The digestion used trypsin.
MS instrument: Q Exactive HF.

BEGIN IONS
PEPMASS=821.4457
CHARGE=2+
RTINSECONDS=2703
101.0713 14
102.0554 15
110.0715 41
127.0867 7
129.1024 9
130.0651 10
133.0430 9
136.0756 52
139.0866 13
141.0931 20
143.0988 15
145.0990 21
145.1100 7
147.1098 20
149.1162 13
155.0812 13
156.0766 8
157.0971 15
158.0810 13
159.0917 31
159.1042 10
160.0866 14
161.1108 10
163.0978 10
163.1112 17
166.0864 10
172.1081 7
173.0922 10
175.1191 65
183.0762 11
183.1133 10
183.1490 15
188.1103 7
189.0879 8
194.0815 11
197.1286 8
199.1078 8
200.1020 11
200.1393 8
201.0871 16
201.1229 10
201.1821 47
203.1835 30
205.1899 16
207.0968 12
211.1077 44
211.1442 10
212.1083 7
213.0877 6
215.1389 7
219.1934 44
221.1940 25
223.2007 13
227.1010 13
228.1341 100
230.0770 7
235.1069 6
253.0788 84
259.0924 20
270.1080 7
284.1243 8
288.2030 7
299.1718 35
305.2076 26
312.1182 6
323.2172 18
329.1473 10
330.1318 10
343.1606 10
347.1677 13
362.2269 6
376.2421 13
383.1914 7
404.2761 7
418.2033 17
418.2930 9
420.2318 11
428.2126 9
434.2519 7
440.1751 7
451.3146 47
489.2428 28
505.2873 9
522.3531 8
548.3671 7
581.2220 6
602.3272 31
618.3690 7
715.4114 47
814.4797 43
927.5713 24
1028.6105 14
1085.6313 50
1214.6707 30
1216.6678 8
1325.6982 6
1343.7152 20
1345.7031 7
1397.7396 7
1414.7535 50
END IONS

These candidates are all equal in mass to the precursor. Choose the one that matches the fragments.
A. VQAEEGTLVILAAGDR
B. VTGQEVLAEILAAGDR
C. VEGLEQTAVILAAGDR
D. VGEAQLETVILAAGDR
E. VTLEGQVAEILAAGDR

It's A: VQAEEGTLVILAAGDR.

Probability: 0.99
Matched peaks: b2 at 228.1341 | y1 at 175.1191 | y14 at 1414.7535 | y11 at 1085.6313 | y7 at 715.4114 | b2-NH3 at 211.1077 | y8 at 814.4797 | b3 at 299.1718 | y6 at 602.3272 | y12 at 1214.6707 | y5 at 489.2428 | y9 at 927.5713 | y13 at 1343.7152 | y4 at 418.2033 | Imm-E at 102.0554 | y10 at 1028.6105 | Imm-Q at 101.0713 | y3 at 347.1677 | int(AAG) at 200.1020 | int(QAE) at 329.1473 | int(AEE) at 330.1318 | b4 at 428.2126 | a2 at 200.1393 | y14-NH3 at 1397.7396 | int(AEE-H2O) at 312.1182 | y13-H2O at 1325.6982